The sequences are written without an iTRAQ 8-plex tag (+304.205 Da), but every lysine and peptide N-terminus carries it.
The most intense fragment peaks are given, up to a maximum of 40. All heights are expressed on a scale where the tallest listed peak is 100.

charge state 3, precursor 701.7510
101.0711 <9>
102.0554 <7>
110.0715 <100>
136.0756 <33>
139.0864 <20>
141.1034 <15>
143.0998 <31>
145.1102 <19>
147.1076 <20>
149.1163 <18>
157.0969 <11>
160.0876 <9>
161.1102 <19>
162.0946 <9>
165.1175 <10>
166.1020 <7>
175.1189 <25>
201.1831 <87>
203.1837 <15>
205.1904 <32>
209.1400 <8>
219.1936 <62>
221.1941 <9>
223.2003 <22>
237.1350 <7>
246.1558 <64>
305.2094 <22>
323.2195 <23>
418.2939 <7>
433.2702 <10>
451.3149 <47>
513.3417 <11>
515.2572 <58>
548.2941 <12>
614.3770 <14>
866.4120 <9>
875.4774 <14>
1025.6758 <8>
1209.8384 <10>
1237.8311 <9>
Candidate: RPLILQLVHVDPGDAR (90%)
Modifications: only the fixed ones | Elemental formula: C87[13C]7H159N28[15N]O25 | Calculated mass: 2102.2267 Da | Share of listed intensity explained: 33% | Cleavages seen: 5 of 15 | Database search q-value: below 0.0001 | Protein: Dynamin-1-like protein (DNM1L, A0A3Q1GT71) | Residues the ladder does not order: R1-Q6, L7-V8, H9-D11, P12-D14
Assignments: 101.0711 Imm-Q; 110.0715 Imm-H; 175.1189 y1; 246.1558 y2; 513.3417 b6++; 515.2572 y5; 866.4120 y8; 1025.6758 b6; 1209.8384 a8; 1237.8311 b8

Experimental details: Material from Acanthochromis polyacanthus was analysed. Experimental condition: material: whole brain; time: juvenile, 5 weeks old; extract: protein, tryptic peptides, SCX fractionated; mixed channels: control and elevated CO2 (short-term, long-term, inter-generational) for sensitive and tolerant parental phenotypes. Protein cleavage by trypsin. Recorded on Q Exactive HF.